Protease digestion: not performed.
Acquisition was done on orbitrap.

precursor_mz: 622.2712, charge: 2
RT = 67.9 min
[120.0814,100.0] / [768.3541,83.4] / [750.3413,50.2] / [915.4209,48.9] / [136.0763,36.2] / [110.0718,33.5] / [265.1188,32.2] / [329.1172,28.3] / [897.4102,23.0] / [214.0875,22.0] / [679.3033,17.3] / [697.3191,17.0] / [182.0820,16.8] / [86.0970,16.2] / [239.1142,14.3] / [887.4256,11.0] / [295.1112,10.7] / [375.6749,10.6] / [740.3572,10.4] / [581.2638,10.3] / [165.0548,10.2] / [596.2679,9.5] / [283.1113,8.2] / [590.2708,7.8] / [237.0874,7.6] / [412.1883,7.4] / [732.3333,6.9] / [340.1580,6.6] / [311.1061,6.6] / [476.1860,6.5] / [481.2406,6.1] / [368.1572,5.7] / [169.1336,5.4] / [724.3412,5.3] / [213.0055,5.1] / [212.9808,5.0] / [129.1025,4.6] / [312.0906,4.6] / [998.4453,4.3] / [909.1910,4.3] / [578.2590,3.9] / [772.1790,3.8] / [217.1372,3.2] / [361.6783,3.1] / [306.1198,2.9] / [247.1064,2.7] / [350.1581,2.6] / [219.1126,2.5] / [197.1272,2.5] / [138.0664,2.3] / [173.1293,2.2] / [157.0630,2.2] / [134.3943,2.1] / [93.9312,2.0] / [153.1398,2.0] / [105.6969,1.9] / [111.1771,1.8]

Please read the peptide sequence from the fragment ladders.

Converting the precursor at m/z 622.2712 (2+) to neutral mass gives 1242.528 Da.

y fragments, read from the C-terminus, starting with one water and one proton (19.018):
y1 182.0820: +163.0642 = Y
y2 329.1172: +147.0352 = M(+15.99)
y3 476.1860: +147.0688 = F
Interval from the last y ion to the full peptide (MH+): 767.35 = an unread stretch

The b ions, taken from the N-terminus, build up from a proton (1.007):
b2 239.1142: +238.1069 = a mass that would fit H + T
b3 368.1572: +129.0430 = E
b4 481.2406: +113.0834 = L/I
b5 596.2679: +115.0273 = D
b6 697.3191: +101.0512 = T
b7 768.3541: +71.0350 = A
b8 915.4209: +147.0668 = F
From the last b ion to the whole peptide (MH+, less water): 310.10 = a mass that would fit M(+15.99) + Y

Result: [238.1069]ELDTAFM(ox)Y, incomplete where a mass is shown. L stands for leucine or isoleucine, which have the same mass.

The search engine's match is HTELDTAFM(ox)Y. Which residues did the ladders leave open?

The gap of 238.1069 is HT, calculated 238.107.
Calculated mass 1242.523 Da; observed 1242.528 Da.

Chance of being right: 0.99
Interpreted peaks: imm(L/I) (86.10), imm(H) (110.07), imm(F) (120.08), imm(Y) (136.08), y1 (182.08), internal-AF (219.11), b2 (239.11), y2-CH4SO (265.12), internal-FM(ox) (295.11), y2-H2O (311.11), y2 (329.12), b3 (368.16), b7-H2O++ (375.67), y3-CH4SO (412.19), y3 (476.19), b4 (481.24), b5-H2O (578.26), precursor-CH4SO++ (590.27), b5 (596.27), b6-H2O (679.30), b6 (697.32), a7 (740.36), b7-H2O (750.34), b7 (768.35), a8 (887.43), b8-H2O (897.41), b8 (915.42)